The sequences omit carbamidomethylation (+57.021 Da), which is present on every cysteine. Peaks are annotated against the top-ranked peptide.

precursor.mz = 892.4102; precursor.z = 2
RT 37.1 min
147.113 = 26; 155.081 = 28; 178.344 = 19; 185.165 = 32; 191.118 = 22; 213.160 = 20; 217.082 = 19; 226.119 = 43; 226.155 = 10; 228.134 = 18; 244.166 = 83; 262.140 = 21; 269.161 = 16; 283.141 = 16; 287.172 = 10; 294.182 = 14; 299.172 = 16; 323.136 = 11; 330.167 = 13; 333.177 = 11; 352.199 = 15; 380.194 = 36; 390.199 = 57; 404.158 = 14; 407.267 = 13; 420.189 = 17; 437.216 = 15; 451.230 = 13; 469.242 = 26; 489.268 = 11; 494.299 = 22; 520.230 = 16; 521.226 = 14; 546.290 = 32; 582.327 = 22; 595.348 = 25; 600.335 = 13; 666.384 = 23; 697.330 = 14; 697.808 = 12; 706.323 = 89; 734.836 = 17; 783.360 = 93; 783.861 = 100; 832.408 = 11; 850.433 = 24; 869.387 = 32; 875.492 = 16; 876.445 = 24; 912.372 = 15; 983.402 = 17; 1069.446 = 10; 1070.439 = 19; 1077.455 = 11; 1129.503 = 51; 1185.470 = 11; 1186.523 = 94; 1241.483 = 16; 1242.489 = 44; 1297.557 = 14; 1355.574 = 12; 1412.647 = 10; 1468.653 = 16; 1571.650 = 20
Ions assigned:
m/z 147.113: y1+
m/z 262.140: y2+
m/z 333.177: y3+
m/z 390.199: y4+
m/z 489.268: y5+
m/z 546.290: y6+
m/z 706.323: y7+
m/z 869.387: y8+
m/z 1129.503: y10+
m/z 1186.523: y11+
m/z 1468.653: y14+
m/z 734.836: y14++
m/z 783.360: y15++
m/z 1297.557: y12-NH3+
m/z 697.808: y13-NH3++
m/z 191.118: a2+
m/z 228.134: VGA internal
m/z 283.141: GPQ internal
m/z 380.194: PGPQ internal
m/z 437.216: PGPQG internal
m/z 783.861: y15++ iso1
Plausible peptides:
- AFPGPQGPYYCGVGADK (confidence 0.99)
Elemental formula: C81H114N20O24S | Monoisotopic mass: 1782.8036 Da | Cleavages seen: 12 of 16 | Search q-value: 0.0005 | Cleavage: one end was not made by the enzyme

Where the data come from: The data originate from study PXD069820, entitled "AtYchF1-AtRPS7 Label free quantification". The sample was prepared from Arabidopsis thaliana. Conditions of this sample: material: whole seedlings; time: 11 days old. The peptides result from digestion with trypsin. How were the spectra acquired? On Orbitrap Fusion Lumos, using HCD.